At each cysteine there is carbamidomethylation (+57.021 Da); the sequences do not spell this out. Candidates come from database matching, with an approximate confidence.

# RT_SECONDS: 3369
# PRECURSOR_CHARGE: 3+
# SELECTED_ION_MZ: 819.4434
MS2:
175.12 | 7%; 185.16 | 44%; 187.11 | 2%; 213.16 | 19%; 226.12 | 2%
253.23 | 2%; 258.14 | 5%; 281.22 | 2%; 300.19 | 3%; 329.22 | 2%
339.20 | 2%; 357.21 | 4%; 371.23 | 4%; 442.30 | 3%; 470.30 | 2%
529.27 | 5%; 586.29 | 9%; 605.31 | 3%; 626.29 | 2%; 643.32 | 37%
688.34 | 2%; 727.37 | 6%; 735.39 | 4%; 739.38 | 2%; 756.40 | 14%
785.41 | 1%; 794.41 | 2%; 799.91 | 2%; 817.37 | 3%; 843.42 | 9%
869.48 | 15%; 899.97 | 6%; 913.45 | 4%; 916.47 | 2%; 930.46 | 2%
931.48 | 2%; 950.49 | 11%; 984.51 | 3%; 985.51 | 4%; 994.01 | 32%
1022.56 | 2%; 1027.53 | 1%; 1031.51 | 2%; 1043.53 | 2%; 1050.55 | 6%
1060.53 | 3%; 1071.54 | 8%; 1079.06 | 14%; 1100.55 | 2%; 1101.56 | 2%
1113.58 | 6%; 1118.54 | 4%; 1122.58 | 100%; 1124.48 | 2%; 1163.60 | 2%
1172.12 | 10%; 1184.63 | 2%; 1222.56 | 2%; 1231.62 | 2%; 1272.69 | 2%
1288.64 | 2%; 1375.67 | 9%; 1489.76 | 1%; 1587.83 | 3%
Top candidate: IVSGLSTLSEREISDLLGGPAGER (prob. 0.90)
PTMs: none
Chemical formula: C104H178N30O38
Mass error: +6.7 ppm
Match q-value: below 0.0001
Precursor neutral mass: 2455.308 Da
What each peak is: y22++ (1122.58) | a2 (185.16) | y7 (643.32) | y19++ (994.01) | b2 (213.16) | y9 (869.48) | y21++ (1079.06) | y8 (756.40) | y18++ (950.49) | y23++ (1172.12) | y16++ (843.42) | y6 (586.29) | y11 (1071.54) | y1 (175.12) | y17++ (899.97) | y22-H2O++ (1113.58) | y20++ (1050.55) | y5 (529.27) | SGL internal (258.14) | b4 (357.21) | y14++ (735.39) | y10 isotope (985.51) | y10 (984.51) | b15 (1587.83) | b3 (300.19) | a5 (442.30) | b15++ (794.41) | y7-NH3 (626.29) | y15++ (799.91) | b4-H2O (339.20) | a4 (329.22) | b5 (470.30) | y8-NH3 (739.38) | b12 (1272.69) | VS internal (187.11) | y23-NH3++ (1163.60) | y12 (1184.63) | GPA internal (226.12) | b15-H2O++ (785.41)

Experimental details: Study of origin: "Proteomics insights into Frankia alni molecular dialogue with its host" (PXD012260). Derived from Frankia alni ACN14a. The sample: strain: ACN14a. Proteolysis: trypsin. The instrument was Q Exactive.